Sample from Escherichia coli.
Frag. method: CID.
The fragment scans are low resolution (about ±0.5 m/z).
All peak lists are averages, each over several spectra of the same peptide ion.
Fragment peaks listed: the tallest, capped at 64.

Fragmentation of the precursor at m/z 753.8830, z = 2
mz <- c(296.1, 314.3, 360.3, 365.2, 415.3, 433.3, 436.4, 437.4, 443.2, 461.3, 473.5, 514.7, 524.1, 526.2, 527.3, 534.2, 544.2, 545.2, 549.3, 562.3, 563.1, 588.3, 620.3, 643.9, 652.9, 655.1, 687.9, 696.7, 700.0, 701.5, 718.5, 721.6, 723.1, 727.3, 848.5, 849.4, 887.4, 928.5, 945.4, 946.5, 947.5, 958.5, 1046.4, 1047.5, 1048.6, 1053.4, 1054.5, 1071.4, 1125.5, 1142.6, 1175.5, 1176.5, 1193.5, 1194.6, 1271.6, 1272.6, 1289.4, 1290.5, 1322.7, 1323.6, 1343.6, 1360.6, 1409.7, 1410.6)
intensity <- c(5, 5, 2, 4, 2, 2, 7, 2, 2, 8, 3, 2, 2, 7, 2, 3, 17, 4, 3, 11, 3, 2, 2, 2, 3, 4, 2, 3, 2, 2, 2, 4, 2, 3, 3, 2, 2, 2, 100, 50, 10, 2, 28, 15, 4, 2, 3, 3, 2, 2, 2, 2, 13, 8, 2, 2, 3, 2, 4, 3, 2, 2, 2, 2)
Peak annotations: 296.1 = b3-H2O, 314.3 = b3, 365.2 = y3, 433.3 = a4, 436.4 = y4, 437.4 = y4+i, 443.2 = b4-H2O, 461.3 = b4, 473.5 = y9^2, 534.2 = a5, 544.2 = b5-H2O, 545.2 = b5-H2O+i, 549.3 = y5, 562.3 = b5, 620.3 = y6, 848.5 = y8, 887.4 = b8, 928.5 = y9-NH3, 945.4 = y9, 946.5 = y9+i, 958.5 = b9, 1046.4 = y10, 1047.5 = y10+i, 1054.5 = b10-NH3, 1071.4 = b10, 1125.5 = b11-NH3, 1142.6 = b11, 1175.5 = y11-H2O, 1176.5 = y11-H2O+i, 1193.5 = y11, 1194.6 = y11+i, 1271.6 = b12-H2O, 1272.6 = b12-NH3, 1322.7 = y12, 1323.6 = y12+i, 1343.6 = b13-NH3, 1360.6 = b13, 1409.7 = y13, 1410.6 = y13+i
Suggested sequence: PSEFTPNNAIAFAK
Match confidence: 99%
Not ruled out: n/a
Chemical formula: C69H103N17O21 | Theoretical neutral mass: 1505.7514 Da | Intensity explained: 82% | Backbone bonds with an ion: 11 of 13 | From protein: Lactaldehyde dehydrogenase (aldA, P25553) | Protein positions: 177-190